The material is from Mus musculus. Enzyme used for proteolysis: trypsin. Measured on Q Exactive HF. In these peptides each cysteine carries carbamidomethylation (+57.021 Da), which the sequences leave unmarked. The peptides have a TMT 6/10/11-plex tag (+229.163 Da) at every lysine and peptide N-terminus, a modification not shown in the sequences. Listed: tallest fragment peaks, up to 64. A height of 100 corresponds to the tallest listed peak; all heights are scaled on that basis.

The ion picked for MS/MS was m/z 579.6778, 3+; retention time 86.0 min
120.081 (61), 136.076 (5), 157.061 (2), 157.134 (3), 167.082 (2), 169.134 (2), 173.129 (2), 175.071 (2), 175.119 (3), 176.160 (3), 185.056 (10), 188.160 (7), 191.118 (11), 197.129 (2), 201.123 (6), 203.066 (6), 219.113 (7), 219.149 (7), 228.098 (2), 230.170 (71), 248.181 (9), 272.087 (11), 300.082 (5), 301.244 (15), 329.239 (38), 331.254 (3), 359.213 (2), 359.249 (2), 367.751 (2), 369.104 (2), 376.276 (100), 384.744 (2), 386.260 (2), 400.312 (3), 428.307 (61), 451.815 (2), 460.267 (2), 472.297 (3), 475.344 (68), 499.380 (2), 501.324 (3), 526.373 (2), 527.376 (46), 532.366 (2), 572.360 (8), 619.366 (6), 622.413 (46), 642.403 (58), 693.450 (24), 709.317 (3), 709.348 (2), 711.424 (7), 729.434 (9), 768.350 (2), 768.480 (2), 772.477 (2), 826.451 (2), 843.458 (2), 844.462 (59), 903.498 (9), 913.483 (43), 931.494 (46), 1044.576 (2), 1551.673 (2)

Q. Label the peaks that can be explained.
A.
ion	m/z
y1 +K	376.276
y2 +V	475.344
y3 +F	622.413
y4 +A	693.450
b1 +V	329.239
b2 +V	428.307
b3 +V	527.376
b4 +D	642.403
b5 +S	729.434
b6 +D	844.462
b7 +S	931.494
b8 +L	1044.576
y1-NH3	359.249
b5-H2O	711.424
b6-H2O	826.451
b7-H2O	913.483
a1	301.244
a2	400.312
a3	499.380
a7	903.498
int. SL-CO	173.129
int. DS-CO	175.071
int. DS-H2O	185.056
int. AF-CO	191.118
int. SL	201.123
int. DS	203.066
int. AF	219.113
Imm-F	120.081
cleaved tag	230.170

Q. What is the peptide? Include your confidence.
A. VVVDSDSLAFVK
Reliability: 0.99

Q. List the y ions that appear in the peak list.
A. y1, y2, y3 and y4.

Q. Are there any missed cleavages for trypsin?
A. The peptide contains none.